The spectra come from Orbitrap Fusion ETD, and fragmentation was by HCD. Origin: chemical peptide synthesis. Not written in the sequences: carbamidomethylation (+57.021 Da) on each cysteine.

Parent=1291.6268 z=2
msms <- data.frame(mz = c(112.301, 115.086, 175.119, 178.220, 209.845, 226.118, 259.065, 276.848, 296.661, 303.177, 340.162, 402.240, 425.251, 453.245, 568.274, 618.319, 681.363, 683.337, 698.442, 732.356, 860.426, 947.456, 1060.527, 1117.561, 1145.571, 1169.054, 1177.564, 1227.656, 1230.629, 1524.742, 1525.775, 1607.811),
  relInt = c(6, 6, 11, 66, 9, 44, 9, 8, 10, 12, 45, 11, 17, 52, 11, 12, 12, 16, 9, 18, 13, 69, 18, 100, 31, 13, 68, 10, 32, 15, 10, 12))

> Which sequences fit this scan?
DIPQNITEFFM[Oxidation]LGLSQNSEVQR
Confidence: 99%
Runners-up: nothing close

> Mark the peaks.
y10 (1117.56), y8 (947.46), y20++ (1177.56), int. IPQN (453.25), int. PQN (340.16), int. PQ (226.12), y11 (1230.63), y20-CH4SO++ (1145.57), y9 (1060.53), y6 (732.36), int. PQNITE (683.34), y13 (1524.74), y20-NH3++ (1169.05), y7 (860.43), y5 (618.32), y14-CH4SO (1607.81), b6 (681.36), y2 (303.18), y1 (175.12), y3 (402.24), b5 (568.27)